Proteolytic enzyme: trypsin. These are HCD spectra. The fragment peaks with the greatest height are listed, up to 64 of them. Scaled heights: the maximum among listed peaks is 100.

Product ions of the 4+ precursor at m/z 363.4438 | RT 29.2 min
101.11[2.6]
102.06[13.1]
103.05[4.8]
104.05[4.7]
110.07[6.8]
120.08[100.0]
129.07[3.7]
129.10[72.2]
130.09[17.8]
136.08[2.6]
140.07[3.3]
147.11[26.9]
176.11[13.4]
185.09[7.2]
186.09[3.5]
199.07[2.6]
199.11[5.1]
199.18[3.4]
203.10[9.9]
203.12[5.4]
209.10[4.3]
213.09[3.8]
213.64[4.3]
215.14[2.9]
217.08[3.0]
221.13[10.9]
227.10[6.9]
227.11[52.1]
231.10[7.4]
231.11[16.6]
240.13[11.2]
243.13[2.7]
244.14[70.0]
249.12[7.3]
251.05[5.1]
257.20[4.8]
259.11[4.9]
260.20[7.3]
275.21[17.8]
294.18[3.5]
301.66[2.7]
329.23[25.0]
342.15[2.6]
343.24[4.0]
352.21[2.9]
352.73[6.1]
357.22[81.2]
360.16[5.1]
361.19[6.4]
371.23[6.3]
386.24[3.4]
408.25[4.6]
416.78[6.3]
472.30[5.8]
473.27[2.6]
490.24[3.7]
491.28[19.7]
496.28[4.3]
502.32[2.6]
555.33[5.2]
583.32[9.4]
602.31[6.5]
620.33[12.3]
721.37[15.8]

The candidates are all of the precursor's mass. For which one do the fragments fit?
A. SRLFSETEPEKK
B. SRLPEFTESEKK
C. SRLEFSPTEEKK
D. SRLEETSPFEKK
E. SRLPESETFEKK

B fits best. Compare the matched b and y ions: 4 for A, 9 for B, 4 for C, 4 for D and 5 for E.

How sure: high, 99%
What each peak is: 101.11 imm K | 102.06 imm E | 120.08 imm F | 129.10 y1-18 | 130.09 y1-17 | 147.11 y1 | 199.07 internal ES-18 | 199.11 internal PE-28 | 203.10 internal TE-28 | 213.09 internal TE-18 | 217.08 internal ES | 221.13 internal FT-28 | 227.10 internal PE | 227.11 b2-17 | 231.10 internal TE | 231.11 internal FT-18 | 244.14 b2 | 249.12 internal FT | 257.20 y2-18 | 275.21 y2 | 301.66 y5-18^2 | 329.23 a3 | 357.22 b3 | 361.19 y6^2 | 386.24 y3-18 | 473.27 y4-18 | 490.24 y8-18^2 | 491.28 y4 | 555.33 a5 | 583.32 b5 | 602.31 y5-18 | 620.33 y5 | 721.37 y6